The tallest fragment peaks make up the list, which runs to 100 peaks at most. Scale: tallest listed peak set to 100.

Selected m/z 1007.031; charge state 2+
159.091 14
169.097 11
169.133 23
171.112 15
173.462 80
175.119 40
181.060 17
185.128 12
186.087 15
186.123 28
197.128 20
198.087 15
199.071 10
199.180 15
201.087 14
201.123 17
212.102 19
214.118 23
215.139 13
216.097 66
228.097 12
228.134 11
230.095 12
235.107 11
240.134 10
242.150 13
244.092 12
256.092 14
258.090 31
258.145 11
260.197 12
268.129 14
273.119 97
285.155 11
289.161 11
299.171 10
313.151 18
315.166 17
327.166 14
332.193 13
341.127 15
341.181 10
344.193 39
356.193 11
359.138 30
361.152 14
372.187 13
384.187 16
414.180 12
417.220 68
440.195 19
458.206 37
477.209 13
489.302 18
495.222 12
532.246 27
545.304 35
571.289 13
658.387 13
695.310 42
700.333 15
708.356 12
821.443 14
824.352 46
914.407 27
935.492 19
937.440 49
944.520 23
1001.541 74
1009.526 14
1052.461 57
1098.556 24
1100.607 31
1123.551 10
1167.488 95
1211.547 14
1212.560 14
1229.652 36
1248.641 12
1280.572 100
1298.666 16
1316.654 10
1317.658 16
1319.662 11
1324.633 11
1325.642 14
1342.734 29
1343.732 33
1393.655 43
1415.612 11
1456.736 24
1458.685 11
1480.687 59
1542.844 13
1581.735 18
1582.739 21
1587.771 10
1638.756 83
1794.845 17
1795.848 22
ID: NVPC[+57.0215]TVIEVGPC[+57.0215]VVTQIK [highly likely]
Calculated mass: 2012.0435 Da | Matched intensity: 13% | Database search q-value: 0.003
Marked peaks:
mz,ion
260.197,y2 +IK
489.302,y4 +TQ
944.520,y8
1001.541,y9 +G
1100.607,y10 +V
1229.652,y11 +E
1342.734,y12 +I
1542.844,y14 +TV
214.118,b2 +NV
186.123,a2
1343.732,y12+i

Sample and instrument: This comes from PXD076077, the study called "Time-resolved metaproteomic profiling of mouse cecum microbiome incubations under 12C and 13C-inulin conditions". Proteolysis was carried out with trypsin. Peptides were fragmented with HCD and the spectra were recorded on Orbitrap Fusion.